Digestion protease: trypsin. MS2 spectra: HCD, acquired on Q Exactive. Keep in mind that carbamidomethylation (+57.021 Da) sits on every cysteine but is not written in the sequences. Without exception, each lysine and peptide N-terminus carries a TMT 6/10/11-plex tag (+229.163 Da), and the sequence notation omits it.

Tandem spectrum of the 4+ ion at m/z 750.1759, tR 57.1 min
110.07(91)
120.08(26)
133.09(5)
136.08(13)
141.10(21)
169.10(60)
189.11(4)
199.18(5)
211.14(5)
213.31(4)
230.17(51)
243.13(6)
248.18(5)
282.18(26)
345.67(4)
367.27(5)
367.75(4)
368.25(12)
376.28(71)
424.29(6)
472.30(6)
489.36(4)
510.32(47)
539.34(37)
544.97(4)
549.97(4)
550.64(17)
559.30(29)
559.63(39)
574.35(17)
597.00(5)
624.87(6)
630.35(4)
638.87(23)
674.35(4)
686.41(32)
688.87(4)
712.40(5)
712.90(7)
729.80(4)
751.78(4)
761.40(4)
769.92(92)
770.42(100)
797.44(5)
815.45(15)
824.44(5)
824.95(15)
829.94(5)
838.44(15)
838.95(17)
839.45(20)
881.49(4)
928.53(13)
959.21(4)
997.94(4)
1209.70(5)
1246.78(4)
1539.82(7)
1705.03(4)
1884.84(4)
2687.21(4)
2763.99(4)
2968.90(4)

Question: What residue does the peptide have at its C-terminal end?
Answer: K, that is, lysine.

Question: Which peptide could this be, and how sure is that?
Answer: FKIGDQEFDHLPALLEFYK
Certainty: 99%

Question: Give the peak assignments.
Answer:
ion	m/z
H immonium	110.07
F immonium	120.08
Y immonium	136.08
internal PA-CO	141.10
internal PA	169.10
internal LP	211.14
intact tag	230.17
internal LE	243.13
internal LPA	282.18
b2^2	367.75
y1	376.28
b3^2	424.29
b5^2	510.32
y2	539.34
b10^3	559.30
b10^3+i	559.63
b6^2	574.35
b11^3	597.00
b7^2	638.87
y3	686.41
b8^2	712.40
b8^2+i	712.90
b9-NH3^2	761.40
b9^2	769.92
b9^2+i	770.42
y4-H2O	797.44
y4	815.45
b10-NH3^2	829.94
b10^2	838.44
b10^2+i	838.95
b10^2+2i	839.45
y5	928.53
y8	1209.70

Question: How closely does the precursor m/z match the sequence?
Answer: The mass error is +4.2 ppm, as the calculated m/z is 750.1728.

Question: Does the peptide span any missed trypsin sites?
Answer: After K2; 1 in total.